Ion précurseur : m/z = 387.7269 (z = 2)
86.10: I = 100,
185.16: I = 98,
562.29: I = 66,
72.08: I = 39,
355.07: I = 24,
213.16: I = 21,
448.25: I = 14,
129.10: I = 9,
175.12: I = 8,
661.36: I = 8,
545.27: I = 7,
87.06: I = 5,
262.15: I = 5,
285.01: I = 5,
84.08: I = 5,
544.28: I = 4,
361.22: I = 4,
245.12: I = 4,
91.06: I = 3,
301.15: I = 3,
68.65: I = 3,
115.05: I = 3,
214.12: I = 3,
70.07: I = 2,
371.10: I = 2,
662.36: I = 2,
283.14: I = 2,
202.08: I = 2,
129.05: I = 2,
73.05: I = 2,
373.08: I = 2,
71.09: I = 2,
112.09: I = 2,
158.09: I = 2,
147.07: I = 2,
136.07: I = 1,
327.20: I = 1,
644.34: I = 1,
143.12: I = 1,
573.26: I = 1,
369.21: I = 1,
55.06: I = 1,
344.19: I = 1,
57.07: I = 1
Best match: LVNSVSR
Chance of being right: 99%
PTMs: none
Formula: C32H59N11O11
Calculated monoisotopic mass: 773.4396 Da
Error: -0.4 ppm
Share of listed intensity explained: 84%
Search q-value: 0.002
Order not fixed by the main ion series: none
Fragment matches:
| m/z | ion |
|---|---|
| 72.08 | V immonium |
| 86.10 | L/I immonium |
| 87.06 | N immonium |
| 112.09 | R-NH3 immonium |
| 158.09 | y(1)-NH3 |
| 175.12 | y(1) |
| 185.16 | a(2) |
| 202.08 | internal-NS |
| 213.16 | b(2) |
| 214.12 | internal-VN |
| 245.12 | y(2)-NH3 |
| 262.15 | y(2) |
| 283.14 | internal-VNS-H2O |
| 301.15 | internal-VNS |
| 327.20 | b(3) |
| 344.19 | y(3)-NH3 |
| 361.22 | y(3) |
| 448.25 | y(4) |
| 544.28 | y(5)-H2O |
| 545.27 | y(5)-NH3 |
| 562.29 | y(5) |
| 644.34 | y(6)-NH3 |
| 661.36 | y(6) |

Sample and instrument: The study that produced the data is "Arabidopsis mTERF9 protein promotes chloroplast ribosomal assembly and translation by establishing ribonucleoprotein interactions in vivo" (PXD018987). Species sampled: Arabidopsis thaliana. The peptides come from proteins digested with trypsin. The spectra were recorded on Q Exactive.